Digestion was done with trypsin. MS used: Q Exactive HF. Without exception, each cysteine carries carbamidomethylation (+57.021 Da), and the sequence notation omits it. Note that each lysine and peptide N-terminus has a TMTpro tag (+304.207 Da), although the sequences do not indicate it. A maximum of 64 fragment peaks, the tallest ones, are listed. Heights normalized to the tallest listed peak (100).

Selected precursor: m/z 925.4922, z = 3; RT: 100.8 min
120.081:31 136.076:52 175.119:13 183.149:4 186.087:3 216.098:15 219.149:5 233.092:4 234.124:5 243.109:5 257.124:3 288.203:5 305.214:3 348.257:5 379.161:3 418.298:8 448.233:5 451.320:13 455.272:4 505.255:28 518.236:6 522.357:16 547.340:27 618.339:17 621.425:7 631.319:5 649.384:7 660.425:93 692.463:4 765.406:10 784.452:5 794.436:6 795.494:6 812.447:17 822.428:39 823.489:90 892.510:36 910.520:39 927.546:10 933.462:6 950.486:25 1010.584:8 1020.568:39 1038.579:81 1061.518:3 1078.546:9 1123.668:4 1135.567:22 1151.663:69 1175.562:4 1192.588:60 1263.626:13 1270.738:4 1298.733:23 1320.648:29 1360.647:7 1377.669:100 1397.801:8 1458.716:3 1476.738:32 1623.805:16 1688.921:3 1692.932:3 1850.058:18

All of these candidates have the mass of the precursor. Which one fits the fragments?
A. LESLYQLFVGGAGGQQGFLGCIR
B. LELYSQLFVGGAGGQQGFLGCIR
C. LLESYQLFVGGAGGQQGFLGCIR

Answer: B (LELYSQLFVGGAGGQQGFLGCIR). Matching the b and y ions to the spectrum gives 23 for A, 25 for B and 23 for C.

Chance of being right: 99%
Interpreted peaks: 120.081: immonium F, 136.076: immonium Y, 175.119: y1, 186.087: int(GQ), 216.098: int(SQ), 243.109: int(GGQ), 257.124: int(QQ), 288.203: y2, 305.214: cleaved tag, 379.161: int(YSQ), 418.298: b1, 448.233: y3, 505.255: y4, 547.340: b2, 618.339: y5, 660.425: b3, 765.406: y6, 795.494: a4, 822.428: y7, 823.489: b4, 892.510: b5-H2O, 910.520: b5, 933.462: y8-NH3, 950.486: y8, 1010.584: a6, 1020.568: b6-H2O, 1038.579: b6, 1061.518: y9-NH3, 1078.546: y9, 1123.668: a7, 1135.567: y10, 1151.663: b7, 1175.562: y11-NH3, 1192.588: y11, 1263.626: y12, 1270.738: a8, 1298.733: b8, 1320.648: y13, 1360.647: y14-NH3, 1377.669: y14, 1397.801: b9, 1476.738: y15, 1623.805: y16